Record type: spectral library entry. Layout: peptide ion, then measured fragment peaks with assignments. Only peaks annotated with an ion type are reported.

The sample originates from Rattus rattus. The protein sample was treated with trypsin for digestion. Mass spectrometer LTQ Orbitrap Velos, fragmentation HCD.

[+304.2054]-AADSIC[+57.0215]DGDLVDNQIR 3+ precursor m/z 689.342
```text
1) 133.04 412 Imm-C(cam)
2) 173.06 53 internal DG
3) 175.12 331 y1
4) 243.11 64 internal NQ
5) 276.06 215 internal C[+57.0215]D
6) 288.08 118 internal DGD
7) 288.20 149 y2
8) 305.21 52 intact tag
9) 333.09 117 internal C[+57.0215]DG
10) 358.14 62 internal DNQ
11) 376.25 503 b1
12) 416.26 79 y3
13) 447.28 259 b2
14) 448.11 305 internal C[+57.0215]DGD
15) 513.28 88 y4-NH3
16) 530.30 763 y4
17) 562.31 698 b3
18) 621.35 110 a4
19) 628.31 66 y5-NH3
20) 631.33 578 b4-H2O
21) 645.33 971 y5
22) 649.34 982 b4
23) 734.43 149 a5
24) 744.40 999 y6
25) 762.43 469 b5
26) 857.48 346 y7
27) 922.46 81 b6
28) 972.51 108 y8
29) 1029.53 212 y9
30) 1037.48 73 b7
31) 1144.56 129 y10
32) 1209.53 206 b9
```
Reliability: almost certain

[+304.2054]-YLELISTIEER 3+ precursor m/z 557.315
```text
1) 102.05 154 Imm-E
2) 136.08 128 Imm-Y
3) 158.09 198 y1-NH3
4) 175.12 562 y1
5) 304.16 563 y2
6) 305.21 165 intact tag
7) 433.20 160 y3
8) 440.28 234 a1
9) 468.27 999 b1
10) 546.29 145 y4
11) 581.36 492 b2
12) 647.33 145 y5
13) 682.41 145 a3
14) 710.40 831 b3
15) 734.37 577 y6
16) 823.49 181 b4
17) 847.44 141 y7
```
Reliability: almost certain

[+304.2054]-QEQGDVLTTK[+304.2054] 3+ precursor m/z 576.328
```text
1) 101.07 73 Imm-Q
2) 102.06 87 Imm-E
3) 305.21 164 intact tag
4) 433.27 599 b1
5) 451.32 377 y1
6) 552.36 231 y2
7) 562.31 268 b2
8) 653.41 189 y3
9) 690.37 104 b3
10) 747.39 91 b4
11) 845.39 69 b5-NH3
12) 862.42 999 b5
13) 961.49 126 b6
```
Reliability: almost certain